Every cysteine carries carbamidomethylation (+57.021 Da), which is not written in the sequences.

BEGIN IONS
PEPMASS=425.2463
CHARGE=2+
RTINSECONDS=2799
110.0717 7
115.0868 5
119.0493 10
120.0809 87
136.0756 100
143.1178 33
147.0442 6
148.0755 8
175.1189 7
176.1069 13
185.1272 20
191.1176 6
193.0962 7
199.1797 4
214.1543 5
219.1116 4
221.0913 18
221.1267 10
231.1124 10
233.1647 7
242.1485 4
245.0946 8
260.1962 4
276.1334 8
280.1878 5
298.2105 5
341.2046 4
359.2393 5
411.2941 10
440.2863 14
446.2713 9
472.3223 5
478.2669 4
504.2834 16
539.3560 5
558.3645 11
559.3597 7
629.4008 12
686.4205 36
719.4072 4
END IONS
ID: YGAFLLR[Label:13C(6)15N(4)], 99%
Modified residues: a heavy SILAC label on R7
Monoisotopic mass: 848.4784 Da
Precursor error: -0.4 ppm
Matched intensity: 60%
Bonds covered: 6 of 6
Protein's organism: Homo sapiens
Residues the ladder does not order: none
Marked peaks:
185.1272 y1
298.2105 y2
411.2941 y3
558.3645 y4
629.4008 y5
686.4205 y6
221.0913 b2
193.0962 a2
191.1176 internal AF-CO
219.1116 internal AF
276.1334 internal GAF
120.0809 imm(F)
136.0756 imm(Y)

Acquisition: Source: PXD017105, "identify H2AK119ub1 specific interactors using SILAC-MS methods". Biological source: Homo sapiens. Experimental condition: strain: HEK293T; material: nuclear extract pull-down; extract: mononucleosome pull-down, in-gel digest; bait: H2AK119ub1 mononucleosome and unmodified H2A mononucleosome mixed. Protease: trypsin. For these measurements the instrument was Q Exactive and fragmentation was done by HCD.